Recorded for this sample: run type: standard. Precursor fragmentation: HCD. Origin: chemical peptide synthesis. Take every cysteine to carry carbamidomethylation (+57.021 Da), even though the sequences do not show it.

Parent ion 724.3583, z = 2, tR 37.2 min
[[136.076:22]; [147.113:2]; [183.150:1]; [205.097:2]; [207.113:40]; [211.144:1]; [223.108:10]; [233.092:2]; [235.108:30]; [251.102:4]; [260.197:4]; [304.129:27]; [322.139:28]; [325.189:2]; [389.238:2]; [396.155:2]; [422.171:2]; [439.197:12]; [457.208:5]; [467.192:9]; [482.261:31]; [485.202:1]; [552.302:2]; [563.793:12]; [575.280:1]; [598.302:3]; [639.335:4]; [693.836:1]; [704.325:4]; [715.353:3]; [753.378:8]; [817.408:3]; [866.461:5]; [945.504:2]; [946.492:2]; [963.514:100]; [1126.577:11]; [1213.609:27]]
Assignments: {"y1 +K": 147.113, "y2 +L": 260.197, "y3 +E": 389.238, "y4 +Y": 552.302, "y5 +S": 639.335, "y6 +N": 753.378, "y7 +L": 866.461, "y8 +P": 963.514, "y8²⁺": 482.261, "y9 +Y": 1126.577, "y9²⁺": 563.793, "y10 +S": 1213.609, "b2 +AY": 235.108, "b3 +S": 322.139, "b4 +Y": 485.202, "y8-H2O": 945.504, "y8-NH3": 946.492, "y10-H2O²⁺": 598.302, "b3-H2O": 304.129, "b4-H2O": 467.192, "a2": 207.113, "a4": 457.208, "prec-H2O²⁺": 715.353, "internal-PL-CO": 183.150, "internal-PL": 211.144, "internal-YS-CO": 223.108, "internal-YS-H2O": 233.092, "internal-YS": 251.102, "internal-PLN": 325.189, "internal-PLNSY": 575.280, "internal-PLNSYE": 704.325, "immonium Y": 136.076}
Leading candidate: AYSYPLNSYELK
ID confidence: secure
PTMs: none | Calculated monoisotopic mass: 1446.7031 Da | Intensity explained: 95% | Precursor neutral mass: 1446.702 Da | Order not shown by the fragments: A1-Y2